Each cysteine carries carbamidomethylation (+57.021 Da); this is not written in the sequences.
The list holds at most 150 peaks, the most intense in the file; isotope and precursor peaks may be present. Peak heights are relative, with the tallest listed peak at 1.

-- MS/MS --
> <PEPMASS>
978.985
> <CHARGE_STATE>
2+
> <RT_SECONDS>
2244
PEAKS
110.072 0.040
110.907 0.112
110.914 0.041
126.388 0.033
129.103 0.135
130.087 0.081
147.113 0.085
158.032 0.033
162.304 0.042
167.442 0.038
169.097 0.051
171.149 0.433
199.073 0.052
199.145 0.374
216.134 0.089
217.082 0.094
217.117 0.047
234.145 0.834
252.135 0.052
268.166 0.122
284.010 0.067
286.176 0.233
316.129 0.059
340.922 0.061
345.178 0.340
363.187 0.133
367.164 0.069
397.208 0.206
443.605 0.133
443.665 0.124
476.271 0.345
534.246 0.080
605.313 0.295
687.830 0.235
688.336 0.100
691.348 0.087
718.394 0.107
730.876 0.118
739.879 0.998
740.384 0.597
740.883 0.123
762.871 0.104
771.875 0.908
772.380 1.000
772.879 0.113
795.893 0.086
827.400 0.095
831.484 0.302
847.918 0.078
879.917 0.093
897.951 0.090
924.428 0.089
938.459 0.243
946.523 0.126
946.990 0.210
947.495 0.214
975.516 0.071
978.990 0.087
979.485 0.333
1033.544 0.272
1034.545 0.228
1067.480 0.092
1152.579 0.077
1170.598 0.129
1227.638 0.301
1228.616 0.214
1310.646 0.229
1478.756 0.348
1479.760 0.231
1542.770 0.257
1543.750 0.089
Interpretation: VVSEPAM(+15.99)GHSDLLELESK, very high, 99%
Modified residues: oxidation on M7
Molecular formula: C83H137N21O31S
Bond coverage: 15 of 17
Species: Homo sapiens
Residues the ladder does not order: P5-A6
Peak labels: 110.072 (imm. H), 129.103 (y1-H2O), 130.087 (y1-NH3), 147.113 (y1), 169.097 (internal-PA), 171.149 (a2), 199.073 (internal-SE-H2O), 199.145 (b2), 216.134 (y2-H2O), 217.082 (internal-SE), 217.117 (y2-NH3), 234.145 (y2), 268.166 (b3-H2O), 286.176 (b3), 345.178 (y3-H2O), 363.187 (y3), 397.208 (b4-H2O), 476.271 (y4), 605.313 (y5), 687.830 (y12²⁺), 688.336 (y12²⁺ 13C), 718.394 (y6), 739.879 (y14-CH4SO²⁺), 740.384 (y14-CH4SO²⁺ 13C), 740.883 (y14-CH4SO²⁺ 13C2), 762.871 (y14-H2O²⁺), 771.875 (y14²⁺), 772.380 (y14²⁺ 13C), 772.879 (y14²⁺ 13C2), 827.400 (y15-H2O²⁺), 831.484 (y7), 847.918 (y16-CH4SO²⁺), 879.917 (y16²⁺), 924.428 (b9), 946.523 (y8), 946.990 (prec-CH4SO²⁺), 947.495 (prec-CH4SO²⁺ 13C), 1033.544 (y9), 1034.545 (y9 13C), 1152.579 (y10-H2O), 1170.598 (y10), 1227.638 (y11), 1478.756 (y14-CH4SO), 1479.760 (y14-CH4SO 13C), 1542.770 (y14)

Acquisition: Species of origin: Homo sapiens. The peptides come from proteins digested with trypsin. Frag. method: HCD.